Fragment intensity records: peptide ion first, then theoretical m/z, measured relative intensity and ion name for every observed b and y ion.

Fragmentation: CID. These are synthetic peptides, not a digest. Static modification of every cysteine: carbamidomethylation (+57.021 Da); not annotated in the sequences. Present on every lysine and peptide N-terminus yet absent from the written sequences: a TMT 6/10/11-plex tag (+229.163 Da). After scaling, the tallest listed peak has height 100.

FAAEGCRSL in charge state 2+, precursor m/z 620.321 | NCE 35
219.134(5) y2
375.235(4) y3
377.239(26) b1
448.276(31) b2
511.258(100) b7++
519.313(45) b3
535.266(3) y4
554.774(31) b8++
592.287(86) y5
648.355(89) b4
705.377(13) b5
721.330(12) y6
792.367(23) y7
863.404(45) y8
865.408(21) b6

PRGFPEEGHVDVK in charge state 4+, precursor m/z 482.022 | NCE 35
238.176(1) y2++
242.166(2) b2++
270.676(1) b3++
327.223(1) b1
344.211(3) b4++
345.223(7) y4++
376.276(46) y1
392.737(2) b5++
412.882(92) b9+++
442.264(26) y6++
445.905(20) b10+++
457.258(22) b6++
462.580(4) y10+++
484.247(7) b11+++
506.785(4) y7++
517.270(12) b12+++
521.780(38) b7++
540.346(1) b3
550.290(84) b8++
571.306(3) y8++
590.371(100) y3
618.820(80) b9++
619.833(76) y9++
668.354(2) b10++
687.414(1) b4
689.440(19) y4
721.878(2) y11++
725.867(5) b11++
1099.573(5) b8

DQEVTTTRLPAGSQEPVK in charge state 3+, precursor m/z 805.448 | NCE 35
345.197(64) b1
376.276(86) y1
473.256(29) b2
487.279(14) y7++
571.324(14) y9++
572.397(100) y3
580.809(36) b8++
602.298(57) b3
627.866(7) y10++
637.351(14) b9++
685.878(14) b10++
701.440(50) y4
705.917(29) y11++
721.396(7) b11++
749.907(21) b12++
756.441(21) y12++
793.423(64) b13++
829.498(7) y5
857.452(71) b14++
903.462(14) b6
907.023(64) y15++
916.530(21) y6
921.973(64) b15++
970.500(43) b16++
971.544(43) y16++
973.552(14) y7
1004.510(14) b7
1020.034(86) b17++
1035.573(43) y17++
1044.589(7) y8
1141.641(36) y9
1254.725(7) y10

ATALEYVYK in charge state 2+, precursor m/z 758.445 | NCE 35
301.207(19) b1
376.276(38) y1
401.239(3) y4++
402.255(25) b2
473.292(45) b3
539.339(81) y2
586.376(47) b4
638.407(49) y3
715.419(100) b5
801.471(86) y4
878.482(60) b6
930.513(58) y5
977.551(61) b7
1043.597(44) y6
1114.635(27) y7
1140.614(24) b8
1215.682(34) y8

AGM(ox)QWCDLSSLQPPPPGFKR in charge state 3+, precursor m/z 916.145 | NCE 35
465.790(11) y6++
505.264(6) b3
514.316(17) y7++
562.843(94) y8++
626.872(6) y9++
633.323(11) b4
770.446(6) y12++
819.402(17) b5
826.988(28) y13++
833.519(8) y5
884.501(22) y14++
930.572(14) y6
979.433(6) b6
1027.625(28) y7
1057.556(3) y16++
1094.460(22) b7
1124.678(100) y8
1207.544(8) b8
1252.736(6) y9
1286.658(3) b19++
1294.576(8) b9
1494.692(3) b11
1622.750(14) b12

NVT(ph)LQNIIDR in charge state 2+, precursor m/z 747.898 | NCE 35
290.146(4) y2
315.682(1) y5++
344.213(14) b1
403.230(6) y3
443.282(13) b2
516.314(21) y4
526.760(98) y8++
576.295(1) y9++
624.296(4) b3
630.357(23) y5
737.380(7) b4
758.416(16) y6
865.438(15) b5
871.500(100) y7
979.481(9) b6
1052.514(4) y8
1092.565(8) b7
1151.582(4) y9
1205.649(8) b8
1320.676(22) b9

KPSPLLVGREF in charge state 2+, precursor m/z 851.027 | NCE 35
417.248(6) y7++
491.328(17) b5++
508.251(7) y4
509.290(1) y9++
547.871(20) b6++
557.816(3) y10++
587.428(57) b1
597.405(14) b7++
607.320(9) y5
625.915(11) b8++
684.481(6) b2
703.966(43) b9++
720.404(6) y6
768.487(50) b10++
771.513(6) b3
833.488(41) y7
930.541(4) y8
981.650(6) b5
1017.573(1) y9
1094.734(9) b6
1114.625(100) y10
1193.802(10) b7
1250.824(3) b8

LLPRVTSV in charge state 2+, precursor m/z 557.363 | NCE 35
205.118(6) y2
306.166(5) y3
343.254(4) b1
355.250(9) b4++
386.240(7) y7++
405.234(16) y4
455.308(43) b6++
456.338(4) b2
498.824(100) b7++
658.388(1) y6
709.492(1) b4
771.472(2) y7
808.561(29) b5
909.608(14) b6
996.640(3) b7

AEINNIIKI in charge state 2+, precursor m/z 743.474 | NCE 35
301.207(12) b1
430.250(41) b2
472.311(1) y6++
489.360(48) y2
528.853(1) y7++
543.334(18) b3
602.444(38) y3
657.377(15) b4
677.927(100) b8++
715.528(21) y4
771.420(28) b5
829.571(16) y5
884.504(39) b6
943.614(34) y6
997.588(36) b7
1056.698(28) y7
1185.740(16) y8

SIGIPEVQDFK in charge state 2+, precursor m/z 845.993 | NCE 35
317.202(7) b1
376.276(5) y1
430.286(8) b2
487.308(37) b3
523.344(43) y2
546.300(1) y7++
600.392(48) b4
638.371(5) y3
766.430(6) y4
826.487(7) b6
865.498(9) y5
925.556(5) b7
994.541(2) y6
1053.614(3) b8
1091.593(100) y7
1168.641(36) b9
1204.677(3) y8
1261.699(15) y9
1315.710(4) b10
1374.783(5) y10

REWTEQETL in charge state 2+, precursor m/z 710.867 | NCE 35
233.150(3) y2
386.271(6) b1
401.724(3) b4++
466.245(24) b5++
490.251(2) y4
515.314(8) b2
530.275(23) b6++
594.796(100) b7++
619.293(1) y5
645.320(66) b8++
701.393(34) b3
802.441(3) b4
906.420(2) y7
931.484(16) b5
1059.542(7) b6
1188.585(8) b7
1289.632(1) b8

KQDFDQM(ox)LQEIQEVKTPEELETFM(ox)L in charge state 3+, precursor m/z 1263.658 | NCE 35
415.760(10) b3++
426.206(3) y3
489.295(2) b4++
527.253(3) y4
546.808(24) b5++
587.428(5) b1
610.837(6) b6++
656.296(2) y5
684.355(6) b7++
715.487(3) b2
740.897(6) b8++
769.380(3) y6
791.915(2) y11++
804.926(15) b9++
830.514(20) b3
869.448(37) b10++
898.423(2) y7
905.971(1) y13++
925.990(33) b11++
970.000(1) y14++
977.582(5) b4
990.019(14) b12++
1026.542(2) y15++
1027.465(2) y8
1054.540(30) b13++
1091.064(4) y16++
1092.609(34) b5
1104.075(24) b14++
1124.518(32) y9
1155.093(2) y17++
1211.635(2) y18++
1220.668(41) b6
1225.566(14) y10
1282.703(68) b15++
1285.153(5) y19++
1333.227(100) b16++
1349.182(1) y20++
1367.703(6) b7
1381.754(2) b17++
1446.275(10) b18++
1480.229(1) y22++
1480.787(8) b8
1510.796(28) b19++
1567.338(31) b20++
1582.824(20) y11
1601.772(1) y24++
1608.846(7) b9
1631.860(43) b21++
1681.892(16) y12
1682.384(16) b22++
1737.888(5) b10
1755.918(15) b23++
1810.935(5) y13
1850.972(5) b11
1938.993(4) y14
1979.031(2) b12

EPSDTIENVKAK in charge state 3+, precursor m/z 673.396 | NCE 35
359.213(26) b1
376.276(7) y1
402.789(6) y3++
447.313(10) y2
452.323(9) y4++
509.345(15) y5++
543.298(1) b3
573.866(10) y6++
630.408(4) y7++
658.325(28) b4
680.932(25) y8++
738.445(4) y9++
759.372(5) b5
781.961(3) y10++
786.438(15) b10++
804.571(9) y3
821.956(17) b11++
830.488(100) y11++
872.456(3) b6
903.639(2) y4
1001.499(8) b7
1017.682(2) y5
1115.542(3) b8
1146.725(2) y6
1214.610(2) b9